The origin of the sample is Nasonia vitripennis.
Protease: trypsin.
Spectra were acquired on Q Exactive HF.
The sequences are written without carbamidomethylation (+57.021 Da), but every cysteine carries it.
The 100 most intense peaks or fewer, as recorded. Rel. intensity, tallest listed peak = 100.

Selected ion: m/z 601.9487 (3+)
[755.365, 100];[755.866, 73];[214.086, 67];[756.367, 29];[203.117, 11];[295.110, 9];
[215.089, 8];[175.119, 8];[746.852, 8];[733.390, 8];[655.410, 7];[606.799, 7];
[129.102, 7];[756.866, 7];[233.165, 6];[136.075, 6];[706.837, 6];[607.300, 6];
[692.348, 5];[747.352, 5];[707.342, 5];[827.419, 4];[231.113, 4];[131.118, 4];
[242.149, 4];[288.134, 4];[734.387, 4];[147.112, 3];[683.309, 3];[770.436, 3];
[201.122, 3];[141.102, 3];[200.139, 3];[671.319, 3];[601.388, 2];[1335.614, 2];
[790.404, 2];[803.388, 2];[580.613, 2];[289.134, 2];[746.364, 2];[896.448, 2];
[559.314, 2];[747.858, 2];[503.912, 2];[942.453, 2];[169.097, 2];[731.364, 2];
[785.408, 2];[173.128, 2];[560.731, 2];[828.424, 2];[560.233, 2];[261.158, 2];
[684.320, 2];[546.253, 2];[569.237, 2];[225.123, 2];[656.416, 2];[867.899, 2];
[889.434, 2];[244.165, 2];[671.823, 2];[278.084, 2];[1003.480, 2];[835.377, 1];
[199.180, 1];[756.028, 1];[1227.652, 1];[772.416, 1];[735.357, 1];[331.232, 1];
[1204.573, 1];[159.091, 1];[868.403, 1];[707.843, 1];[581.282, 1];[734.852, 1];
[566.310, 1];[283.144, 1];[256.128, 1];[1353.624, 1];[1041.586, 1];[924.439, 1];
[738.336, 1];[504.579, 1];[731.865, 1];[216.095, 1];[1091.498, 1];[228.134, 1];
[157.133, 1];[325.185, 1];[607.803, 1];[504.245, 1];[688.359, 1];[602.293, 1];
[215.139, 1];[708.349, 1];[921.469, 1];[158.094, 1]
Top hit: FM[Oxidation]PAENRDNFFIMR, probability 99%
Chemical formula: C80H118N22O22S2; Mass error: +0.6 ppm; Cleavages seen: 8 of 13; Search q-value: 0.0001; From protein: Uncharacterized protein (A0A7M7Q3P4); Position in protein: 922-935; Protein's organism: Nasonia vitripennis; Observed mass: 1802.824 Da
Labelled peaks: y12++ at 755.37, y12++ 13C at 755.87, y12++ 13C2 at 756.37, b2 at 295.11, y1 at 175.12, y12-NH3++ at 746.85, y9++ at 606.80, y12++ 13C3 at 756.87, int(FI-CO) at 233.17, y11++ at 706.84, y9++ 13C at 607.30, y12-NH3++ 13C at 747.35, y11++ 13C at 707.34, y6 at 827.42, b2-CH4SO at 231.11, int(PAENRD) at 683.31, int(PA-CO) at 141.10, y10++ at 671.32, p-CH4SO+++ at 580.61, y12-H2O++ at 746.36, y12-NH3++ 13C2 at 747.86, y12+++ at 503.91, y7 at 942.45, int(PA) at 169.10, y6 13C at 828.42, int(FI) at 261.16, y10++ 13C at 671.82, y11++ 13C2 at 707.84, y4 at 566.31, y7-H2O at 924.44, y12+++ 13C2 at 504.58, y9++ 13C2 at 607.80, y12+++ 13C at 504.25, y11++ 13C3 at 708.35, y1-NH3 at 158.09